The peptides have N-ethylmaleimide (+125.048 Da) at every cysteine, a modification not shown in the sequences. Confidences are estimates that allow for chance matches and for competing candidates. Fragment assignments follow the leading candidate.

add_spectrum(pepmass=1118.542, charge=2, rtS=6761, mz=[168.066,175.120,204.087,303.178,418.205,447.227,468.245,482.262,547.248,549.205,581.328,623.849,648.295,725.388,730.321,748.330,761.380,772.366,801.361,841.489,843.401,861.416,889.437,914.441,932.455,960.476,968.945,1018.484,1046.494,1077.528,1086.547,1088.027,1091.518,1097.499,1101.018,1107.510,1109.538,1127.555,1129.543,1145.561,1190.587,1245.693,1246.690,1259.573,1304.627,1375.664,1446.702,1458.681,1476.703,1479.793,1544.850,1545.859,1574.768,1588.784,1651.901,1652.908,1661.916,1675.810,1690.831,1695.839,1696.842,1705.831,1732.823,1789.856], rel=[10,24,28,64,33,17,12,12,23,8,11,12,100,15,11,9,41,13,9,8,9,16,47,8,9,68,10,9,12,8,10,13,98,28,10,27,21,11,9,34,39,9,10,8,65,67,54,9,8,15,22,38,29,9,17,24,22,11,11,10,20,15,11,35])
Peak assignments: {"175.120": "y1 +R", "303.178": "y2 +Q", "418.205": "y3 +D", "547.248": "y4 +E", "648.295": "y5 +T", "761.380": "y6 +I", "889.437": "y7 +Q", "960.476": "y8 +A", "1091.518": "y9 +M", "1190.587": "y10 +V", "1304.627": "y11 +N", "1375.664": "y12 +A", "1446.702": "y13 +A", "1574.768": "y14 +Q", "1675.810": "y15 +T", "1732.823": "y16 +G", "1789.856": "y17 +G", "968.945": "y18 2+ +M[+15.9949]", "1018.484": "y19 2+ +V", "447.227": "b4", "861.416": "b9", "932.455": "b10 +A", "1046.494": "b11 +N", "1145.561": "b12 +V", "1588.784": "b16", "772.366": "b8-H2O", "843.401": "b9-H2O", "914.441": "b10-H2O", "1127.555": "b12-H2O", "1259.573": "b13-NH3", "1458.681": "b15-NH3", "1086.547": "precursor-CH4SO 2+", "1109.538": "precursor-H2O 2+"}
Hits:
  ISVM[+15.9949]GGTQAANVMAQITEDQR	secure, 99%
PTMs: oxidation on M4; Molecular formula: C90H154N28O34S2; Source protein: Probable methylcrotonoyl-CoA carboxylase beta chain, mitochondrial (Mccc2, Q9V9A7); Precursor neutral mass: 2235.069 Da

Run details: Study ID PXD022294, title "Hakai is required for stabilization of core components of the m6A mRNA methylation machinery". Origin (species): Drosophila melanogaster. S2R+ cells depleted by dsRNA over 6 days, MG132 for 6 h before RIPA lysis; SILAC heavy/light lysates mixed 1:1, in-gel trypsin digestion, C18 StageTips; LC-MS/MS on Q Exactive Plus, MaxQuant quantification. Proteins were cut into peptides with trypsin. Run on Q Exactive Plus, fragmented with HCD.